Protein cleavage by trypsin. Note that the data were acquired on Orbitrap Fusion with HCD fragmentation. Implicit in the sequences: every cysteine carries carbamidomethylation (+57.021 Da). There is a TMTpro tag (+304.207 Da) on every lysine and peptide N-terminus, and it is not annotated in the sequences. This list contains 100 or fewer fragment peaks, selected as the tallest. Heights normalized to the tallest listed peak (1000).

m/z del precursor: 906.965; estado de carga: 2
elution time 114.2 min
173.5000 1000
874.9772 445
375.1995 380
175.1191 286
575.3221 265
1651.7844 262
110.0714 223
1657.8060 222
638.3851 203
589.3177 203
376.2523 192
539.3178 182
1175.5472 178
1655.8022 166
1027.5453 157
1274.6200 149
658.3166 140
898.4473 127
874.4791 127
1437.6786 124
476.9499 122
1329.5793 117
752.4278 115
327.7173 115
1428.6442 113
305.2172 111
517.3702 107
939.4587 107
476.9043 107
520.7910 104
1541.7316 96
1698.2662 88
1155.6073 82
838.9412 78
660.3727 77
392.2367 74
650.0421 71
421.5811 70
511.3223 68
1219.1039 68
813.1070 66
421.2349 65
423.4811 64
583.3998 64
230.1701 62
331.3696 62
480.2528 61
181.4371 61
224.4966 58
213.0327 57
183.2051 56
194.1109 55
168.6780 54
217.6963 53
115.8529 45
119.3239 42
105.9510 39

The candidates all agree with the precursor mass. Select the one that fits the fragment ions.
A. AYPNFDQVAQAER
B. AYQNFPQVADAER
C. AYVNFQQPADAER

C

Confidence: confident, 99%
Labelled peaks: y1 at 175.1191, tag ion at 305.2172, y3 at 375.1995, b1 at 376.2523, a2 at 511.3223, b2 at 539.3178, b3 at 638.3851, y6 at 658.3166, b4 at 752.4278, precursor-NH3 2+ at 898.4473, b7 at 1155.6073, y10 at 1175.5472, y11 at 1274.6200, y12 at 1437.6786